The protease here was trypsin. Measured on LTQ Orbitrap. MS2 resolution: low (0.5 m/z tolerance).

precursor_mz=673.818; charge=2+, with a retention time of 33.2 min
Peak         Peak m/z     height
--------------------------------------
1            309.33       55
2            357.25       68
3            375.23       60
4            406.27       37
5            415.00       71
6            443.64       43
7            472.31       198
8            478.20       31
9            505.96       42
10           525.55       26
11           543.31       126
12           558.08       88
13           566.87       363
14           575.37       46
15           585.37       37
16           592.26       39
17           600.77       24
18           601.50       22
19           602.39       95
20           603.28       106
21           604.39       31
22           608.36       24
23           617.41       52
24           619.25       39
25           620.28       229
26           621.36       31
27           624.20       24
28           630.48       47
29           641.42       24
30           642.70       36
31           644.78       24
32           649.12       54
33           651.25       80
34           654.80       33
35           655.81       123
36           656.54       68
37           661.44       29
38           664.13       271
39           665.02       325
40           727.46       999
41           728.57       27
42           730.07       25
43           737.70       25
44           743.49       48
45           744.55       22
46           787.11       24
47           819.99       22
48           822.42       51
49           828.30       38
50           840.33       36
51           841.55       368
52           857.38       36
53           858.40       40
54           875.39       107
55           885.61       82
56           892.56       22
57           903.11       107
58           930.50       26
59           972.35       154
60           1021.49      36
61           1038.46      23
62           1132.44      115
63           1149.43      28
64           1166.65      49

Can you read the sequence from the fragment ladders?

The neutral mass calculated from the precursor m/z 673.818 and charge 2+ is 1345.621 Da.

y ladder as read from the C-terminus, with water plus a proton (19.018) as the base:
y ion 309.33: +290.31 = a gap that this step does not resolve
y ion 472.31: +162.98 = Y
y ion 543.31: +71.00 = A
y ion 630.48: +87.17 = S
y ion 727.46: +96.98 = P
y ion 841.55: +114.09 = N
y ion 972.35: +130.80 = M
y ion 1132.44: +160.09 = C(+57.02)
What remains between the final y ion and the whole peptide (MH+)? 214.19 = a gap that fits D + V, or L/I + T (order open)

b ions read from the N-terminal end; the starting point is a proton (1.007):
b ion 375.23: +374.22 = a gap that this step does not resolve
b ion 620.28: +245.05 = a gap that fits M + N (order open)
b ion 875.39: +255.11 = a gap that fits R + V (order open)
b ion 1038.46: +163.07 = Y
b ion 1166.65: +128.19 = K/Q
Step from the last b ion to MH+ less water: 161.97 = a gap that this step does not resolve

What the steps support is [214.19 Da]C[Carbamidomethyl]MNPSAY(K/Q)[161.97 Da]; they leave the rest open.

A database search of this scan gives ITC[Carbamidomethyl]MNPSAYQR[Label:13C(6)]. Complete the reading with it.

214.19: IT, 214.132 by calculation
161.97: R[Label:13C(6)], 162.121 by calculation
The peptide's calculated mass is 1345.621 Da.

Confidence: 0.99
Peak assignments:
mz,ion
309.33,y2+
357.25,b3-H2O+
375.23,b3+
472.31,y3+
543.31,y4+
566.87,y9++
592.26,a5+
602.39,b5-H2O+
603.28,b5-NH3+
604.39,b5-NH3+ iso1
617.41,y10++
620.28,b5+
621.36,b5+ iso1
630.48,y5+
665.02,p-H2O++
727.46,y6+
728.57,y6+ iso1
841.55,y7+
857.38,b8-H2O+
858.40,b8-NH3+
875.39,b8+
972.35,y8+
1021.49,b9-NH3+
1038.46,b9+
1132.44,y9+
1149.43,b10-NH3+
1166.65,b10+